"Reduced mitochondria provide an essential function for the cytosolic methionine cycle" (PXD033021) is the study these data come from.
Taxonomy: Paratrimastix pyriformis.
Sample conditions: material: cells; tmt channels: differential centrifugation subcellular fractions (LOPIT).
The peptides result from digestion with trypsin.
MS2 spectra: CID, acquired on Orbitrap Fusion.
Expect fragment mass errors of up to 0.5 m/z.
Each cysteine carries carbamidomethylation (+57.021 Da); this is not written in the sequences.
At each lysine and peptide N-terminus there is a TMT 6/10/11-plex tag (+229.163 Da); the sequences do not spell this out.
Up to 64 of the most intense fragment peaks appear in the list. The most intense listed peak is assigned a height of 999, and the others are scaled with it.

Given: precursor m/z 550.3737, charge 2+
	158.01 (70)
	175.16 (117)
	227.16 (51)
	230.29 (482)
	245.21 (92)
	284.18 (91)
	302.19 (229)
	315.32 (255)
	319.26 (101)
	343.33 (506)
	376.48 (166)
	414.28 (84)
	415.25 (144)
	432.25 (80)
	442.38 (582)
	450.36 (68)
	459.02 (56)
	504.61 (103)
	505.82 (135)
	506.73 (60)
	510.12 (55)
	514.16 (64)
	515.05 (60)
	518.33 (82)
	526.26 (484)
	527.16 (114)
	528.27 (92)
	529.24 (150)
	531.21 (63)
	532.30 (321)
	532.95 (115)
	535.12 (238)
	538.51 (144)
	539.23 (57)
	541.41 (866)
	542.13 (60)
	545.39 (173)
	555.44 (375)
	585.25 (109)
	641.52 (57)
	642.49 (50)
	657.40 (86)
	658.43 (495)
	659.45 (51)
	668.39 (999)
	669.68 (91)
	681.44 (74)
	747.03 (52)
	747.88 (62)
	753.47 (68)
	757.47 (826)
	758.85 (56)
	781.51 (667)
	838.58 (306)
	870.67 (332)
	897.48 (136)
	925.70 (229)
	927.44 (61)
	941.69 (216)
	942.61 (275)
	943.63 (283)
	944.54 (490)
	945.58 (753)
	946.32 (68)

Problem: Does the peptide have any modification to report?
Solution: The answer is no.

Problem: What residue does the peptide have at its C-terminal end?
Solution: Residue: arginine (R).

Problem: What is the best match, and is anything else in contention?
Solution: LVLLLGSR (confidence 0.99)

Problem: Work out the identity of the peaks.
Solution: 158.01 (y1-NH3) | 175.16 (y1) | 245.21 (y2-NH3) | 302.19 (y3-NH3) | 315.32 (a1) | 319.26 (y3) | 343.33 (b1) | 414.28 (a2 or y4-H2O) | 415.25 (y4-NH3) | 432.25 (y4) | 442.38 (b2) | 541.41 (p-H2O^2) | 545.39 (y5) | 555.44 (b3) | 641.52 (y6-NH3) | 658.43 (y6) | 659.45 (y6 iso1) | 668.39 (b4) | 757.47 (y7) | 781.51 (b5) | 838.58 (b6) | 925.70 (b7)